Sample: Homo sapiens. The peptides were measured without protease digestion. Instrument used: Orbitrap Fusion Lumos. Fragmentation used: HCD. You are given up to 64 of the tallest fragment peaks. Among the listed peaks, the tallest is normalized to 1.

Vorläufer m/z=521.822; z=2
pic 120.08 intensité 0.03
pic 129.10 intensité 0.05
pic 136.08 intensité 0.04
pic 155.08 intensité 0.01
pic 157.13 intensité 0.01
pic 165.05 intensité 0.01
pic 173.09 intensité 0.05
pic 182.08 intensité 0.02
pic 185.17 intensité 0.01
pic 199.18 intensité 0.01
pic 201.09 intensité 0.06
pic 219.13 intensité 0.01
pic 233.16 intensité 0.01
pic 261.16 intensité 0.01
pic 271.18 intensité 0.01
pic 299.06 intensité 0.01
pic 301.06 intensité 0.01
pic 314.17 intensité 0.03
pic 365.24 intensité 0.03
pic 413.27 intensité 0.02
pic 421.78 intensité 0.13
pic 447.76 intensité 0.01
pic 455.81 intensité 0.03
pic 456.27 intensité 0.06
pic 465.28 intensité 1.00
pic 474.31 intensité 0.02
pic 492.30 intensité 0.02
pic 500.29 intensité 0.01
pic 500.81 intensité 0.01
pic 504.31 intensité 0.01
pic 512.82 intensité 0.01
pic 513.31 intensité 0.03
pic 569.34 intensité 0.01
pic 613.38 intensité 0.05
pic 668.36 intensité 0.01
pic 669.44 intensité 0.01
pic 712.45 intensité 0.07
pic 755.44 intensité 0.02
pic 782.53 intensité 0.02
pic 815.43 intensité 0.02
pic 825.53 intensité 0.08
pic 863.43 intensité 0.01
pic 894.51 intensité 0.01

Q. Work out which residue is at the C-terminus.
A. L/I = leucine or isoleucine.

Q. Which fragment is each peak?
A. 474.31 = y4, 365.24 = y6²⁺, 421.78 = y7²⁺, 201.09 = b2, 314.17 = b3, 569.34 = b5, 755.44 = b7, 456.27 = b8²⁺, 271.18 = y2-NH3, 613.38 = y5-NH3, 712.45 = y6-NH3, 825.53 = y7-NH3, 413.27 = y7-NH3²⁺, 894.51 = b8-NH3, 447.76 = b8-NH3²⁺, 173.09 = a2, 512.82 = precursor-H2O²⁺, 513.31 = precursor-NH3²⁺

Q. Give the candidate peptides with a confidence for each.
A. AELVRSVRL - secure

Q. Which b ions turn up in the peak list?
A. b2, b3, b5, b7 and b8.